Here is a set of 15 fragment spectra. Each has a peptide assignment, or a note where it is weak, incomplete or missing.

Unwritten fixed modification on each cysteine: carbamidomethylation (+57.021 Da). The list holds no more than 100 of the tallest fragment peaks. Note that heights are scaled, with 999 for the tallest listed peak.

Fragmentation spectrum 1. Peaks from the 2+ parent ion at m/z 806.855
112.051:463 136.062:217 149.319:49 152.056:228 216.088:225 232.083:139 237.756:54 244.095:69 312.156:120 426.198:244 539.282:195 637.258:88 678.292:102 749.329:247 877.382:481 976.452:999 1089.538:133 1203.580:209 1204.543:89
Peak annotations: y5 = 678.292, y6 = 749.329, y7 = 877.382, y8 = 976.452, y9 = 1089.538, y10 = 1203.580, b5 = 637.258, b3-H3PO4 = 312.156, b4-H3PO4 = 426.198, b5-H3PO4 = 539.282, EN internal = 244.095
Ranking:
1. S[Phospho]IENIVQAEMENR: 0.99
Protein match: Uncharacterized protein (A0A913X2G9)

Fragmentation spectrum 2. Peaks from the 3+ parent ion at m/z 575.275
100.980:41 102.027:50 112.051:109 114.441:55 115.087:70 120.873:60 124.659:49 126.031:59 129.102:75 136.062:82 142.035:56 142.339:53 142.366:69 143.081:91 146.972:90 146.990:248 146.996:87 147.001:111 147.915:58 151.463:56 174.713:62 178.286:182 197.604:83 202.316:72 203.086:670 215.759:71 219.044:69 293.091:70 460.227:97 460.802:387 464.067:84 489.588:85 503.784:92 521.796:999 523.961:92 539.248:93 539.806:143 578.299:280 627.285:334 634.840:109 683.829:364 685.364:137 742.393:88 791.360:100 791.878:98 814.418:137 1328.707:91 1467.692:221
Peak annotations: y4 = 460.227, y8 = 814.418, y12^2 = 627.285, y13^2 = 683.829, y14 = 1467.692, y15^2 = 791.360, b2 = 143.081, y12-H3PO4^2 = 578.299, y13-H3PO4^2 = 634.840, y14-H3PO4^2 = 685.364, y15-H3PO4^2 = 742.393, a2 = 115.087
Ranking:
1. AANTISKGS[Phospho]PGSINNGR: 0.75
2. AANTIS[Phospho]KGSPGSINNGR: 0.15
Localization is not certain.
Protein match: Mediator of RNA polymerase II transcription subunit 25 (A0A913XY99)

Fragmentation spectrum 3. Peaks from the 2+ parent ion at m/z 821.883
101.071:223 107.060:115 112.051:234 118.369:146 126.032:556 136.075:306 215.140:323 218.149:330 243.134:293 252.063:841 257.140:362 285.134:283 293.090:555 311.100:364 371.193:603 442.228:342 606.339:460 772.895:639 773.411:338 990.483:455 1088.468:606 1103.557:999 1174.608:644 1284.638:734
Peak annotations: y2 = 218.149, y6 = 606.339, b2 = 243.134, b3 = 371.193, b4 = 442.228, y10-H3PO4 = 990.483, y11-H3PO4 = 1103.557, a2 = 215.140, parent-H3PO4^2 = 772.895, imm Q = 101.071
Ranking:
1. LEQALS[Phospho]DEASTSIAK: 0.80
2. none of these: 0.20

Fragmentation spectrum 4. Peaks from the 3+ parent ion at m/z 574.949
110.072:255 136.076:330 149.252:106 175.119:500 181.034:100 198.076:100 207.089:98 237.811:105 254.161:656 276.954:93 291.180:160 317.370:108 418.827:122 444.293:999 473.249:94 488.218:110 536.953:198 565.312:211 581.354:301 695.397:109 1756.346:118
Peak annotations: y1 = 175.119, y4 = 444.293, y5 = 581.354, y5^2 = 291.180, y6 = 695.397, b2 = 254.161, b5-H3PO4 = 565.312, imm H = 110.072, imm Y = 136.076
Ranking:
1. RPS[Phospho]LEYTTNHGIVR: 0.85
2. none of these: 0.15
Protein match: Uncharacterized protein (A0A913Y3W9)

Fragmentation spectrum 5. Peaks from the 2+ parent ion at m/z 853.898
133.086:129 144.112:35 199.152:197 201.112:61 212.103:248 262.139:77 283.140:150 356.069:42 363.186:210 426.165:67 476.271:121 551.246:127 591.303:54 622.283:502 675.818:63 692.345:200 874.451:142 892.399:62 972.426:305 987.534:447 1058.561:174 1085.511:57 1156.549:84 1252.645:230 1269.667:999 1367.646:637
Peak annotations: y2 = 262.139, y3 = 363.186, y4 = 476.271, y5 = 591.303, y6 = 692.345, y8 = 972.426, y9 = 1085.511, y10 = 1156.549, y12 = 1367.646, b5 = 551.246, b6 = 622.283, y8-H3PO4 = 874.451, y9-H3PO4 = 987.534, y10-H3PO4 = 1058.561, y12-H3PO4 = 1269.667, y12-NH3^2 = 675.818, PN internal = 212.103, PNA internal = 283.140
Ranking:
1. [Gln->pyro-Glu]-QDLPNALS[Phospho]ITDITDK: 0.98
Protein match: ADP-ribosylation factor (A0A913XAX8)

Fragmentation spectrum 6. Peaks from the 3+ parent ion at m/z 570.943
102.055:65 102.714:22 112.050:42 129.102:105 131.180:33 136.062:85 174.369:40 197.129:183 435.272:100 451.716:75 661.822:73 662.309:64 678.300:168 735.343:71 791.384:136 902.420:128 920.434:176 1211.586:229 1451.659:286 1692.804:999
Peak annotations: y3 = 435.272, y4 = 678.300, y8 = 1211.586, y10^2 = 735.343, b6 = 791.384, b7 = 920.434, y9-NH3^2 = 662.309, y10-H2O = 1451.659, b7-H2O = 902.420, b7-H2O^2 = 451.716, imm E = 102.055
Ranking:
1. QIEEYKELY[Phospho]FLR: 0.99
Protein match: receptor protein-tyrosine kinase (A0A913YR42)

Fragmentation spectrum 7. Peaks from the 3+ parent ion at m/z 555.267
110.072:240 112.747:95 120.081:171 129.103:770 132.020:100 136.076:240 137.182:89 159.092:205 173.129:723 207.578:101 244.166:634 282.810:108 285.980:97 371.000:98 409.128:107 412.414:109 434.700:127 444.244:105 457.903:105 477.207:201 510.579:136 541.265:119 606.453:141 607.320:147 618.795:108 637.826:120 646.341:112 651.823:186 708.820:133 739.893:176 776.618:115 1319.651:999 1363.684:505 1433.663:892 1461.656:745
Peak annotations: nothing assigned
Ranking: unidentified

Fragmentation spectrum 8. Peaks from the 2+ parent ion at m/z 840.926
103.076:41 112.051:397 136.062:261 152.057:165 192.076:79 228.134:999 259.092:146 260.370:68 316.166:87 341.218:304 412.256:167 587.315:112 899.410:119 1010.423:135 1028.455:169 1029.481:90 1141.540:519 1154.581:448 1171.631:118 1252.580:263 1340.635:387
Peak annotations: y9 = 1154.581, y11 = 1340.635, b3 = 341.218, b4 = 412.256, y10-NH3 = 1252.580
Ranking:
1. LVQADKDSEEYKQK: 0.60
2. none of these: 0.40

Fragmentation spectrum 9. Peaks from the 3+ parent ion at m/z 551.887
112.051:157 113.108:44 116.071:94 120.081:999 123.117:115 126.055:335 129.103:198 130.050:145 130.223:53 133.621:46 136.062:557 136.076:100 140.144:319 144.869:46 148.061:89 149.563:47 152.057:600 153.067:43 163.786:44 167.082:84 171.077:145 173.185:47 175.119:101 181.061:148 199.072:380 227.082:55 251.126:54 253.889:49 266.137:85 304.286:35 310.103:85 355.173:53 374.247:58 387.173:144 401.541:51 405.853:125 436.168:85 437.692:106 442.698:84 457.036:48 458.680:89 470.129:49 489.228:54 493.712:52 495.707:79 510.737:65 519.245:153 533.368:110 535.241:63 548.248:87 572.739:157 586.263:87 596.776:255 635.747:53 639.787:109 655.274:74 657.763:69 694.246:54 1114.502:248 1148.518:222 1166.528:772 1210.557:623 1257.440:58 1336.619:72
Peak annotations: nothing assigned
Ranking: none found

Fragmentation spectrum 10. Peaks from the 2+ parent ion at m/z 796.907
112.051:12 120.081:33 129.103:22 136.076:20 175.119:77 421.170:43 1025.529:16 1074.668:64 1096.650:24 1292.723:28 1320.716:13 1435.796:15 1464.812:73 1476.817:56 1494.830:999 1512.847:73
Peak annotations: nothing assigned
Ranking: no confident match

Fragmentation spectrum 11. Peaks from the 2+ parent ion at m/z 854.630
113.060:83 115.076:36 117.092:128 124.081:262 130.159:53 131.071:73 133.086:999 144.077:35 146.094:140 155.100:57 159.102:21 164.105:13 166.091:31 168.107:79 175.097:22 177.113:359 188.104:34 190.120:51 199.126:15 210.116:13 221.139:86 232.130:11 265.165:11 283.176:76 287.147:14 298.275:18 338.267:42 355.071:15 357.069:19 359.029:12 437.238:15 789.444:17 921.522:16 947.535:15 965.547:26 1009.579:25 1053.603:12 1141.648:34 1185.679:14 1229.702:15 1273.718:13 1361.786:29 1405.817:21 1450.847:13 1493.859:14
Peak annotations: nothing assigned
Ranking: no reliable match

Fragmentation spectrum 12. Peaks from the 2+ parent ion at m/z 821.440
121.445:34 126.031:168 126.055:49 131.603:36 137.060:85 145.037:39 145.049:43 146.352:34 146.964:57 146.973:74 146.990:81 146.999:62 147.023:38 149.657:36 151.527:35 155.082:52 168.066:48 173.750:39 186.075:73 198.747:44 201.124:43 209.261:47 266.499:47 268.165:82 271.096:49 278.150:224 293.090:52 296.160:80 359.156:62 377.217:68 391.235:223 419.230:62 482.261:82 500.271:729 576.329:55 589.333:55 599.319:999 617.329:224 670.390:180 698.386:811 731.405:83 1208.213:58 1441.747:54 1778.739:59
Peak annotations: nothing assigned
Ranking: none found

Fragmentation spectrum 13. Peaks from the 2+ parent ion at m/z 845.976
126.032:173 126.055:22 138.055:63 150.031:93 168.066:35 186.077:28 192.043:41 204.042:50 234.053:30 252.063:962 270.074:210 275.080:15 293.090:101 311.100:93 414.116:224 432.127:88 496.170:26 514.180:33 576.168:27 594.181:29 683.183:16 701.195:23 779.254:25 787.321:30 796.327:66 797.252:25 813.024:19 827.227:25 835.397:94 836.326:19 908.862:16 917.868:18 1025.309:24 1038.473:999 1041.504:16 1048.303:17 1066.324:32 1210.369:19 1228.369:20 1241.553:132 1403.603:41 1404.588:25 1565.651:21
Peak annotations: nothing assigned
Ranking: unassigned

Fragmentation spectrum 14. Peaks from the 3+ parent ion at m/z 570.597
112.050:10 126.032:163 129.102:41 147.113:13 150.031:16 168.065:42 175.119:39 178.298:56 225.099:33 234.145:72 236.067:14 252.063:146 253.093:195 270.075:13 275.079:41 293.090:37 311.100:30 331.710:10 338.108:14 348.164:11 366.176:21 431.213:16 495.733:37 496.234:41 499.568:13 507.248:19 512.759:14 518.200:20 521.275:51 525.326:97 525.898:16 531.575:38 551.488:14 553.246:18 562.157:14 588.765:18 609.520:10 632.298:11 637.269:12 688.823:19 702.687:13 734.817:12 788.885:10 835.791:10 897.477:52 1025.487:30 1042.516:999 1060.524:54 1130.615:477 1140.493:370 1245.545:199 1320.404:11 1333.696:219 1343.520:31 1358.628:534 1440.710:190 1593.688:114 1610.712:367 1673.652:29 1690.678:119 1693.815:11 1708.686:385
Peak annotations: y1 = 147.113, y2 = 234.145, y11 = 1245.545, y12 = 1358.628, b2 = 253.093, y1-H2O = 129.102, y10-H3PO4 = 1060.524, y10-H2O = 1140.493, a2 = 225.099
Ranking:
1. HDVLSEEKAVNSS[Phospho]SK: 0.15
2. HDVLSEEKAVNS[Phospho]SSK: 0.15
3. none of these: 0.70
Localization is not certain.

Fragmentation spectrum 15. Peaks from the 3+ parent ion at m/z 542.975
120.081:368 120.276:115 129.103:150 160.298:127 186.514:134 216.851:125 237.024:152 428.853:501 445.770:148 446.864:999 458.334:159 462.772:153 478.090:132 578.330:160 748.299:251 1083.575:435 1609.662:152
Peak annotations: nothing assigned
Ranking: none found

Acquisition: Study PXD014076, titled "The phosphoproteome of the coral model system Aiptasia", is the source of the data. The specimen is from Exaiptasia diaphana. Protein digestion was performed with trypsin. Peaks come from MaxQuant's processed lists, in which most multiply charged fragments are given as 1+.